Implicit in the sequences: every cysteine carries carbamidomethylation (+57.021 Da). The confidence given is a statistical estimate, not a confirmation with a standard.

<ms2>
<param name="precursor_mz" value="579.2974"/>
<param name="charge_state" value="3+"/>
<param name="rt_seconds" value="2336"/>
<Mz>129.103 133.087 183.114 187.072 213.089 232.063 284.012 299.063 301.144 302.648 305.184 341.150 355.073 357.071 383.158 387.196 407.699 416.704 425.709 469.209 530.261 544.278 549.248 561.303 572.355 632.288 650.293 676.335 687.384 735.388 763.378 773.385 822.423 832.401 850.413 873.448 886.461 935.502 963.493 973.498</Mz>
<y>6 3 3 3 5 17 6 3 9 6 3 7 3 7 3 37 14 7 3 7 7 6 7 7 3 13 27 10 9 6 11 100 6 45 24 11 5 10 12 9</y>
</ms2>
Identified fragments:
305.184 y3
561.303 y5
676.335 y6
773.385 y7
387.196 y7^2
886.461 y8
973.498 y9
549.248 b5
650.293 b6
763.378 b7
850.413 b8
425.709 b8^2
963.493 b9
129.103 y1-H2O
544.278 y5-NH3
632.288 b6-H2O
832.401 b8-H2O
416.704 b8-H2O^2
735.388 a7
935.502 a9
213.089 int. PD
341.150 int. PDQ
469.209 int. PDQQ
Match: RDGYGTLSLPDQQTGK (0.99)
PTMs: none
Molecular formula: C73H118N22O27
Calculated mass: 1734.8537 Da
Precursor mass error: +9.6 ppm
Organism: Homo sapiens
Observed mass: 1734.870 Da
Residues whose order the peaks leave open: R1-G5, T14-K16

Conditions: Derived from Homo sapiens. Peptides were produced with trypsin as the protease. Fragmentation used: HCD.